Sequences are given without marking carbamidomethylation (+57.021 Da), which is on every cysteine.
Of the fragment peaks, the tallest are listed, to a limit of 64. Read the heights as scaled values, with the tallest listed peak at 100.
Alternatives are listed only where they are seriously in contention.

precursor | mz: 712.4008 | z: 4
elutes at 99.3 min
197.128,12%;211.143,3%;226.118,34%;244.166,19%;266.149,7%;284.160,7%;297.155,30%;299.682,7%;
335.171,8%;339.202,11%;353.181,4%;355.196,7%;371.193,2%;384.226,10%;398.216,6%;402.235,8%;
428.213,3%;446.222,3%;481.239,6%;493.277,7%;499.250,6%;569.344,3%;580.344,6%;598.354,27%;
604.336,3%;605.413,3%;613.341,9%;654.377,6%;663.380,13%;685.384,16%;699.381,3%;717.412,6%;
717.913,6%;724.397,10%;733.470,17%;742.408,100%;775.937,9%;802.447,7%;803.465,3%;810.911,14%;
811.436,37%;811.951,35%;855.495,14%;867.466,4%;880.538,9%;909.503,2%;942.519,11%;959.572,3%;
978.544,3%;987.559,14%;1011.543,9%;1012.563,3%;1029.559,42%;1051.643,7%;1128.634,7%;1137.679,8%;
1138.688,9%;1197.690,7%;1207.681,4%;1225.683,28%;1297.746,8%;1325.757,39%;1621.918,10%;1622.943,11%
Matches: {"TSSGLFPR(me2)IPLQPQAPVSSIGSPVGTPK": "85%", "none of these": "15%"}
PTMs: dimethylation on R8
Elemental formula: C129H212N34O38
Theoretical neutral mass: 2845.5702 Da
Error: +1.4 ppm
Intensity explained: 75%
Bond coverage: 15 of 27
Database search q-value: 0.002
Taxon: Homo sapiens
Precursor neutral mass: 2845.574 Da
Order not shown by the fragments: T1-L5, F6-I9, P10-L11, P13-Q14, P23-V24, G25-T26, P27-K28
Peak labels:
m/z 197.128: int. PV
m/z 211.143: int. IP
m/z 226.118: int. QP
m/z 244.166: y2
m/z 266.149: int. PVS-H2O
m/z 284.160: int. PVS
m/z 297.155: int. PQA
m/z 299.682: y6^2
m/z 339.202: int. PLQ
m/z 355.196: int. APVS
m/z 371.193: int. PVSS
m/z 384.226: y4-H2O
m/z 402.235: y4
m/z 428.213: b5-H2O
m/z 446.222: b5
m/z 493.277: int. PQAPV
m/z 580.344: y6-H2O
m/z 598.354: y6
m/z 604.336: y13-H2O^2
m/z 605.413: int. PR(me2)IPL
m/z 613.341: y13^2
m/z 654.377: b12-H2O^2
m/z 663.380: b12^2
m/z 685.384: y7
m/z 724.397: y8-H2O
m/z 733.470: int. PR(me2)IPLQ
m/z 742.408: y8
m/z 775.937: b14^2
m/z 802.447: b15-H2O^2
m/z 855.495: y9
m/z 909.503: b17^2
m/z 942.519: y10
m/z 959.572: a9
m/z 978.544: y20-NH3^2
m/z 987.559: b9
m/z 1011.543: y11-H2O
m/z 1029.559: y11
m/z 1128.634: y12
m/z 1197.690: b11
m/z 1207.681: y13-H2O
m/z 1225.683: y13
m/z 1325.757: b12
m/z 1621.918: b15

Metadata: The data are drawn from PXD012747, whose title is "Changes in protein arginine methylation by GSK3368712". organism=Homo sapiens. enzyme=trypsin. Method used for fragmentation: HCD.